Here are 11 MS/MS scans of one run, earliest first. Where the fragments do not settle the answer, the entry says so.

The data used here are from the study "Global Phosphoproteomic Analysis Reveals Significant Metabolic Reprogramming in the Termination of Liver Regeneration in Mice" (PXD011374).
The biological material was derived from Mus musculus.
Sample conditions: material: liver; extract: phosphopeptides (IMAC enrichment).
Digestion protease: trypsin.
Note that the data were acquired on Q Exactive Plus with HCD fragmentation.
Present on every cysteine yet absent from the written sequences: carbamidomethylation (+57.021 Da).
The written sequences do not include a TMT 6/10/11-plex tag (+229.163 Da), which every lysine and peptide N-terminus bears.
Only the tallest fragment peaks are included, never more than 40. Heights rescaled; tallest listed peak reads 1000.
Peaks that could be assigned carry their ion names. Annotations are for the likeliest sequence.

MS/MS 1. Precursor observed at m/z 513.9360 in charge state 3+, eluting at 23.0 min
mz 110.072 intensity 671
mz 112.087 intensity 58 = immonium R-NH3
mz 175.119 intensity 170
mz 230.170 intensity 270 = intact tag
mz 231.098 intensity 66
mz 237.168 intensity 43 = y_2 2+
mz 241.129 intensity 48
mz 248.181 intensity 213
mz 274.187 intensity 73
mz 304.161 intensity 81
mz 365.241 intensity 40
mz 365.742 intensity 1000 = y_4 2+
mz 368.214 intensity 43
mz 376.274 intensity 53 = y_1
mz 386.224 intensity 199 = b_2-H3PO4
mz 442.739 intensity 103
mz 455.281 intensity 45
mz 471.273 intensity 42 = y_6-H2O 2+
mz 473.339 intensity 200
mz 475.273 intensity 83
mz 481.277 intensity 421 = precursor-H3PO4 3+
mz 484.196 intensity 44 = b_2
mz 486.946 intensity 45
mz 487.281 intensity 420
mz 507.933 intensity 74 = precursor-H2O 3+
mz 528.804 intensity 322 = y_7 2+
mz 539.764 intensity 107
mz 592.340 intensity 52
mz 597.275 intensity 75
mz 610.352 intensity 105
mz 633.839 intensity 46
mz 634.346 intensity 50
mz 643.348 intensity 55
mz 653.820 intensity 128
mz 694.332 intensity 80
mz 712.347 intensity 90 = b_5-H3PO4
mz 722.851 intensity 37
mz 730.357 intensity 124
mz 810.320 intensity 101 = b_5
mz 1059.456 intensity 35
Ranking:
1. SS[+79.9663]PNDTRPK (prob. 75%)
2. S[+79.9663]SPNDTRPK (prob. 20%)
Protein match: PHD finger protein 6 (Phf6, Q9D4J7)
Protein positions: 203-211

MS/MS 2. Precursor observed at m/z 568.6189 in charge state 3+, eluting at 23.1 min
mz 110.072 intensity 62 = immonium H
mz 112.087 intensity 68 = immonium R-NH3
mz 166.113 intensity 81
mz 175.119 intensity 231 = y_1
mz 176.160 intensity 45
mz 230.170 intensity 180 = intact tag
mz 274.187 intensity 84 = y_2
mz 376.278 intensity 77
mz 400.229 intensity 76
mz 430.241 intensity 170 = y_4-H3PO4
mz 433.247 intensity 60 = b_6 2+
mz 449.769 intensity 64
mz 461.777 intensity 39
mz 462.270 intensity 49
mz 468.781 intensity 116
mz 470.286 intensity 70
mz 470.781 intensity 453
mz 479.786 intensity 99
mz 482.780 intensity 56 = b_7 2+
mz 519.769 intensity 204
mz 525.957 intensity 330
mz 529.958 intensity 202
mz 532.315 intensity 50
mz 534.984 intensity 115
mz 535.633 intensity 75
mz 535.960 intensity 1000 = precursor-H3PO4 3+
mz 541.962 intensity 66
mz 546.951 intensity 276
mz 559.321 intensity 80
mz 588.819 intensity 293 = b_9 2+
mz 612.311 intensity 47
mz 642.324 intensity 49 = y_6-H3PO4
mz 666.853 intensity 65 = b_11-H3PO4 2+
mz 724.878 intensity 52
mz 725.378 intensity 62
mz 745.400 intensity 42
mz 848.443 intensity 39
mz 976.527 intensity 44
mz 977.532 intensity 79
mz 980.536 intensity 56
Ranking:
1. HRPSTGVPDSS[+79.9663]VR (prob. 65%)
2. HRPSTGVPDS[+79.9663]SVR (prob. 25%)
Protein match: 1-phosphatidylinositol 4,5-bisphosphate phosphodiesterase beta-3 (Plcb3, P51432)
Protein positions: 471-483

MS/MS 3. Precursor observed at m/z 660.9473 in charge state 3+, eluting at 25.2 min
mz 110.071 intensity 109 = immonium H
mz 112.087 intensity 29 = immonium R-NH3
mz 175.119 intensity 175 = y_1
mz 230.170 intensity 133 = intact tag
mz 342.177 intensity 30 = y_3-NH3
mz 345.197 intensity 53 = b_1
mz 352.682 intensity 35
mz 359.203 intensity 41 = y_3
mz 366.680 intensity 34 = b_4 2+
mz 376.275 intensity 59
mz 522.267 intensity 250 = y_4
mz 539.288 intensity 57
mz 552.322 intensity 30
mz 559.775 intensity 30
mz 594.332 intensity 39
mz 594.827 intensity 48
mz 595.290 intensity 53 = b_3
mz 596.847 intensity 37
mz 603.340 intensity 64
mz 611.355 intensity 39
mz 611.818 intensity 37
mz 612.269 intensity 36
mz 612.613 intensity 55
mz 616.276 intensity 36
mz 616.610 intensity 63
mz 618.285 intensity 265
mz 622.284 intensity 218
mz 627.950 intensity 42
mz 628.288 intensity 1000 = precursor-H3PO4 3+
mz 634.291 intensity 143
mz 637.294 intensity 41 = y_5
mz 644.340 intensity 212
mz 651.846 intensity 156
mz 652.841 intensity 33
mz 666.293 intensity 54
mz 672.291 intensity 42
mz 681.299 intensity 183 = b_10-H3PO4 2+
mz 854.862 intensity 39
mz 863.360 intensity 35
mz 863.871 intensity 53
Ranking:
1. DYSHS[+79.9663]SSRDDYPSR (prob. 40%)
2. DYSHSSS[+79.9663]RDDYPSR (prob. 30%)
3. DYSHSS[+79.9663]SRDDYPSR (prob. 25%)

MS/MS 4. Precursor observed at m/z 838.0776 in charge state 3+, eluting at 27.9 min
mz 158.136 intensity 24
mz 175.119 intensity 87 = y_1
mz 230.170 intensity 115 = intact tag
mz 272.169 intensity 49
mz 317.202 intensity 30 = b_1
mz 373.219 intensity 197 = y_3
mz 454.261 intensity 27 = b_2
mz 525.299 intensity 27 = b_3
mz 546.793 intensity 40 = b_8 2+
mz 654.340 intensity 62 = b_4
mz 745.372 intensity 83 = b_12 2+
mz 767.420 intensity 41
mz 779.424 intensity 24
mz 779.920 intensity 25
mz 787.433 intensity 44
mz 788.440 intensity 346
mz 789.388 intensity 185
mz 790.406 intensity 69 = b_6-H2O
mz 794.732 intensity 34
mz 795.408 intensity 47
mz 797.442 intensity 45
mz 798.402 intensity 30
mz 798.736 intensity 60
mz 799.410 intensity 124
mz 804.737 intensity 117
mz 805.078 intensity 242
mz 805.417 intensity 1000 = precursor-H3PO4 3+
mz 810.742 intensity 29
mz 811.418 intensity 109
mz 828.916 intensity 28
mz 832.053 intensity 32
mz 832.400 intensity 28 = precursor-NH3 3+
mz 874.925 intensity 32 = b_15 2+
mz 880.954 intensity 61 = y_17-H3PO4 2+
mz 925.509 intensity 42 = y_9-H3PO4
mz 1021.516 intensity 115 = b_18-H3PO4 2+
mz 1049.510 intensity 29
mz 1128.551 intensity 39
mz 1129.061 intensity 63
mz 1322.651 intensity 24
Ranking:
1. SHAEGPQRPGQDATSPLT[+79.9663]PTR (prob. 65%)
2. SHAEGPQRPGQDATS[+79.9663]PLTPTR (prob. 20%)
Protein match: Crystallin beta-gamma domain containing 1 (Crybg1, A0A0G2JG52)
Protein positions: 1012-1032

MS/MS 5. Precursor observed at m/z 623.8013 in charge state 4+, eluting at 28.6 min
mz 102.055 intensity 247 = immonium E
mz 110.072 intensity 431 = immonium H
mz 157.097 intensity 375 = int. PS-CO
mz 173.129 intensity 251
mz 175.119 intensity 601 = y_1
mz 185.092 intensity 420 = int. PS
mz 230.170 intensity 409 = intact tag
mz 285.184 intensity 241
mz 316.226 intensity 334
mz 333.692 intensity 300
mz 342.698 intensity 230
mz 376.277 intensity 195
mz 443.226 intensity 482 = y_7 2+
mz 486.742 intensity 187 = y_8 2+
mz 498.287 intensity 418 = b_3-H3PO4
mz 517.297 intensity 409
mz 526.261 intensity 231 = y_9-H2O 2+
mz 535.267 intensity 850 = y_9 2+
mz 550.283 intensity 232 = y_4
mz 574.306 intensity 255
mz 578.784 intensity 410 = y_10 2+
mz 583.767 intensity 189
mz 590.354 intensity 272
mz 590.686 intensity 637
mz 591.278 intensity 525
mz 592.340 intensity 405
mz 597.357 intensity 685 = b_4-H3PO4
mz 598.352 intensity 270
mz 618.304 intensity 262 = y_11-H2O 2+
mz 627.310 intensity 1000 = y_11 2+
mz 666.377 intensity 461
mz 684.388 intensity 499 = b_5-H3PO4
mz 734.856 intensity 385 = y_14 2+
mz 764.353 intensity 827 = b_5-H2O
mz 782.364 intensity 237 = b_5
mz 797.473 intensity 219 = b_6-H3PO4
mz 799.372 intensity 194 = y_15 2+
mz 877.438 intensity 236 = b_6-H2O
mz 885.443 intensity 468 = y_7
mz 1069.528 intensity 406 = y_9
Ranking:
1. AQS[+79.9663]VSLEGSAPSPSPTHTHHR (prob. 99%)
Formula: C99[13C]4H164N32[15N]O37P
Monoisotopic mass: 2491.1808 Da
Protein match: RAS guanyl-releasing protein 2 (Rasgrp2, Q9QUG9)
Protein positions: 552-572
Order not shown by the fragments: A1-S5, G8-A10, P15-H17, T18-H20

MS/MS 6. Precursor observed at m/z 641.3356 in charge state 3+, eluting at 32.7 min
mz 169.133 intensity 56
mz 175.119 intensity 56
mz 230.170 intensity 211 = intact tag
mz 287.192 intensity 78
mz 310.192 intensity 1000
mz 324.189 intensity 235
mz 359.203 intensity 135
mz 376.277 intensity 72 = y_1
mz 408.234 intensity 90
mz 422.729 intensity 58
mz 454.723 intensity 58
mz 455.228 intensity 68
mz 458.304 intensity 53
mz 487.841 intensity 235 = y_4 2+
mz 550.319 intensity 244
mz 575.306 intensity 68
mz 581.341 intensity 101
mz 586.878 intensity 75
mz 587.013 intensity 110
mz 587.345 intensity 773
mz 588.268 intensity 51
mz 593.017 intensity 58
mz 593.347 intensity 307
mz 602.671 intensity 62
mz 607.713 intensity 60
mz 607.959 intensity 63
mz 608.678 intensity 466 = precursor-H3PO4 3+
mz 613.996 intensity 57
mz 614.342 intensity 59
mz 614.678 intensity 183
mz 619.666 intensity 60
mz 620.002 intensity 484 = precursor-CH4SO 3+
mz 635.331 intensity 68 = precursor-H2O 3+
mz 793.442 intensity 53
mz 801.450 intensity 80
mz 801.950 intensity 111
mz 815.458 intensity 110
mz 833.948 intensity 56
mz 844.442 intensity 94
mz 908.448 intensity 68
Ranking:
1. SS[+79.9663]SDM[+15.9949]DLQKK (prob. 20%)
2. SSS[+79.9663]DM[+15.9949]DLQKK (prob. 20%)
3. S[+79.9663]SSDM[+15.9949]DLQKK (prob. 20%)

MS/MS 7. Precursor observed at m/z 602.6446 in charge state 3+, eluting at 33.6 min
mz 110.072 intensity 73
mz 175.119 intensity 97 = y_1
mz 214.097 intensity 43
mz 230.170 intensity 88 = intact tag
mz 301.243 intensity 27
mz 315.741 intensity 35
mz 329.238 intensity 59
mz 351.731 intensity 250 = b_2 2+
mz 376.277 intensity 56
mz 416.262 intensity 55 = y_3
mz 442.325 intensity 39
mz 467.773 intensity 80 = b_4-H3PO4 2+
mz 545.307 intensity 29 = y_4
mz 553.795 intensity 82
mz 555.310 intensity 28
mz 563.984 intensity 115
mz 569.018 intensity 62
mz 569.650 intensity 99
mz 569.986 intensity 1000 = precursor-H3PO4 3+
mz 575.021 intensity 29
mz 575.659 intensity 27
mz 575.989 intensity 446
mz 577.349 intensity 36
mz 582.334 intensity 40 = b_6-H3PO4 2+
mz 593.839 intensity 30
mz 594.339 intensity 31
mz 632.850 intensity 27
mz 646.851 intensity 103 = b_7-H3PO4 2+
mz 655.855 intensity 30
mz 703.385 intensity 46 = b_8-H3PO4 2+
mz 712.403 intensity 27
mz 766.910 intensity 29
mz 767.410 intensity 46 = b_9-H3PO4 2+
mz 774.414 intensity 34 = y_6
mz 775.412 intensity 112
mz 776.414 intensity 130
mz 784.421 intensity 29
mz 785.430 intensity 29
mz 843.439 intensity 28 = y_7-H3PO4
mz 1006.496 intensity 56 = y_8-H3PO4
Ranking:
1. KDYS[+79.9663]TQELQR (prob. 99%)
Formula: C69[13C]8H127N18[15N]2O27P
Monoisotopic mass: 1804.9126 Da
Protein match: Protein Shroom1 (Shroom1, Q5SX79)
Protein positions: 245-254
Order not shown by the fragments: K1-D2, Y3-S4, T5-Q6, L8-Q9

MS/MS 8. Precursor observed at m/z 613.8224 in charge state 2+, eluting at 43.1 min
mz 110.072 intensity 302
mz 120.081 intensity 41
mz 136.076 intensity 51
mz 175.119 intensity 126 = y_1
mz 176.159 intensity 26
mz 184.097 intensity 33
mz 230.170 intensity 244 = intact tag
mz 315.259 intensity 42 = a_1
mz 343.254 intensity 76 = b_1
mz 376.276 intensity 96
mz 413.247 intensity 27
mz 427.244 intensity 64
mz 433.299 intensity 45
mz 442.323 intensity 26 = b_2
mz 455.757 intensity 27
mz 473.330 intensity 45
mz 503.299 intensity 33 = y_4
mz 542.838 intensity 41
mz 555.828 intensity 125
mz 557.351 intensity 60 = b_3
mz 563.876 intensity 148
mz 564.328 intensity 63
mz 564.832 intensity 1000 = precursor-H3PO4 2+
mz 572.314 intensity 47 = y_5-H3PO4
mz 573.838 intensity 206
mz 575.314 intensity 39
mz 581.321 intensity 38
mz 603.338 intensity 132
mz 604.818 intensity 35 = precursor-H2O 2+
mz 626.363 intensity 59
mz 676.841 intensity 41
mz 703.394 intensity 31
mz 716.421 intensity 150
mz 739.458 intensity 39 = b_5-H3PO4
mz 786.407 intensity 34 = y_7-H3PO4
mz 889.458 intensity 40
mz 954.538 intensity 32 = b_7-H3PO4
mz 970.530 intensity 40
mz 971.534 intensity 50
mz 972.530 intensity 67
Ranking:
1. LVDS[+79.9663]LSQR (prob. 98%)
Formula: C46[13C]4H89N13[15N]O19P
Monoisotopic mass: 1225.6271 Da
Protein match: Septin-9 (Septin9, Q80UG5)
Protein positions: 77-84
Order not shown by the fragments: L5-Q7

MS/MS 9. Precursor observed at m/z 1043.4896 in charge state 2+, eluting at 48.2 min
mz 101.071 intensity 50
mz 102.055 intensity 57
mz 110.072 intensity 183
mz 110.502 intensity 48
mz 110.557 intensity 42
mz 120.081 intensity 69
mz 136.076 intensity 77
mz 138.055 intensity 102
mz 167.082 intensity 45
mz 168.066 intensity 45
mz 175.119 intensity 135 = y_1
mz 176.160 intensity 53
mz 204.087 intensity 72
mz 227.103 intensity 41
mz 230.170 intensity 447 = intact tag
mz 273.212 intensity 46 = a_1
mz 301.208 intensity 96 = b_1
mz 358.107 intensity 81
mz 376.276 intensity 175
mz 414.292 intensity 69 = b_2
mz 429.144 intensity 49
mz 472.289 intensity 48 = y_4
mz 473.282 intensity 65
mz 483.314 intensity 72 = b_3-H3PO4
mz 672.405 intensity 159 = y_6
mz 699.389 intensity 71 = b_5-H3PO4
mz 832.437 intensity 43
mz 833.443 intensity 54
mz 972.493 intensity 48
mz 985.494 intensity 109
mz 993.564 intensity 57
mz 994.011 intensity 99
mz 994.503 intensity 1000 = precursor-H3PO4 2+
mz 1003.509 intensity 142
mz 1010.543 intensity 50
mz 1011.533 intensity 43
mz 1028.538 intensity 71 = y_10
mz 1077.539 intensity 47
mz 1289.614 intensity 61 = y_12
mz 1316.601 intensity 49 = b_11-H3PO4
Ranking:
1. ALS[+79.9663]TDCTPSGDLSPLSR (prob. 85%)
2. ALST[+79.9663]DCTPSGDLSPLSR (prob. 10%)
Formula: C80[13C]4H142N22[15N]O34PS
Monoisotopic mass: 2084.9652 Da
Protein match: Arf-GAP with GTPase, ANK repeat and PH domain-containing protein 2 (Agap2, Q3UHD9)
Protein positions: 800-816
Order not shown by the fragments: S3-D5, C6-T7, P8-D11, L12-S13, P14-S16

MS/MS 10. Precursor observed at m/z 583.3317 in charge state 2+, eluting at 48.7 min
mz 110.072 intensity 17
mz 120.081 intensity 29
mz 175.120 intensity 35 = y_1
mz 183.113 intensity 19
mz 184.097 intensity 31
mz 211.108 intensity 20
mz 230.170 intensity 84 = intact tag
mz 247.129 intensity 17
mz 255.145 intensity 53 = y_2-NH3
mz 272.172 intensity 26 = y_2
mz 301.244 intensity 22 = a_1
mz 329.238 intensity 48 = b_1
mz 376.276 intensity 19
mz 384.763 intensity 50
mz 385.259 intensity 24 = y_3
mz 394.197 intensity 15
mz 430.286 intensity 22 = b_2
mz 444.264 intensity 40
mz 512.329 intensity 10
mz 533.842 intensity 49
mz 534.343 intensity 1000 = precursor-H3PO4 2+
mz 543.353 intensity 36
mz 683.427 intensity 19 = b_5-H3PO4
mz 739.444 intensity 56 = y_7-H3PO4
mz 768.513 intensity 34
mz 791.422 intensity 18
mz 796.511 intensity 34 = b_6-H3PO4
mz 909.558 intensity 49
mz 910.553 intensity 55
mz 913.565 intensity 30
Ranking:
1. VTIAS[+79.9663]LPR (prob. 98%)
Formula: C46[13C]4H90N12[15N]O16P
Monoisotopic mass: 1164.6471 Da
Protein match: Inositol 1,4,5-triphosphate receptor associated 2 (Irag2, Q60664)
Protein positions: 358-365
Order not shown by the fragments: I3-S5

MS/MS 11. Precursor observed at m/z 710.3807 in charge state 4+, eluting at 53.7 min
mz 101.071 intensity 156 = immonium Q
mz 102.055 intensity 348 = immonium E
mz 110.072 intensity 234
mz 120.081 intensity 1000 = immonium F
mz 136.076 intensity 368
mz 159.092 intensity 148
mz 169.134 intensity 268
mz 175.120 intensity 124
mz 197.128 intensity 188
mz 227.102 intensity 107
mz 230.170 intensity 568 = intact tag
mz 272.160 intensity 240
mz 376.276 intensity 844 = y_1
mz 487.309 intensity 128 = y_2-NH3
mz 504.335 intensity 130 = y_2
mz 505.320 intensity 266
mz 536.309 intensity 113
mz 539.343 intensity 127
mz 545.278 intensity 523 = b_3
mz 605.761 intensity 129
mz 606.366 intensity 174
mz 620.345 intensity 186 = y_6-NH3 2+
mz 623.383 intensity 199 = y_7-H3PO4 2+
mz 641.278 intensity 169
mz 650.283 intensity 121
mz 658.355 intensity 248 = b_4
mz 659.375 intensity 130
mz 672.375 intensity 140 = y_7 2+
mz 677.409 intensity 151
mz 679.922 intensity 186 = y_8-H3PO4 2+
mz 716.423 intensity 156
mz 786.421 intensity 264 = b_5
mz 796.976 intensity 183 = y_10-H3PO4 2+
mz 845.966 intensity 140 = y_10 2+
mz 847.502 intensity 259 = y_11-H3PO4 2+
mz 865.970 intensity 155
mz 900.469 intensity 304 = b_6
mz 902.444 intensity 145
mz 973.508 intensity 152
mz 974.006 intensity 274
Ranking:
1. EADIQNFTSFISKDS[+79.9663]IQK (prob. 75%)
2. EADIQNFTSFIS[+79.9663]KDSIQK (prob. 25%)
Protein match: Enoyl-CoA delta isomerase 1, mitochondrial (Eci1, P42125)
Protein positions: 258-275